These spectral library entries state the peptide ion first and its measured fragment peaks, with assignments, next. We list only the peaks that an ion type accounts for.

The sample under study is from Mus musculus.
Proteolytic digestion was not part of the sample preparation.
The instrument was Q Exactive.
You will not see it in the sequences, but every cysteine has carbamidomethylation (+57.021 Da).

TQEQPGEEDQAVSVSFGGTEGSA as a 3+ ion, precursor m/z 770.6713
102.055	19	imm. E
145.061	30	GS internal
159.076	13	y2-H2O
159.112	12	VS-CO internal
177.087	37	y2
187.071	14	GE internal
187.107	18	VS internal
212.103	14	b2-H2O
213.087	15	b2-NH3
216.098	24	y3-H2O
230.113	96	b2
231.097	11	TE internal
234.108	17	y3
244.093	18	DQ internal
258.108	14	QE internal
284.124	16	PGE internal
345.142	19	y4-H2O
359.155	45	b3
413.167	22	PGEE internal
444.169	11	EDQA internal
470.186	15	b4-NH3
487.214	100	b4
528.193	42	PGEED internal
560.229	21	y7-H2O
578.241	20	y7
656.250	53	PGEEDQ internal
725.302	14	y8
753.303	13	b7-NH3
794.324	12	y9-H2O
812.336	20	y9
899.372	18	b8
980.429	11	y11-H2O
1014.393	11	b9
1142.447	25	b10
1195.487	17	b11-H2O
1213.498	79	b11
Probability: 99%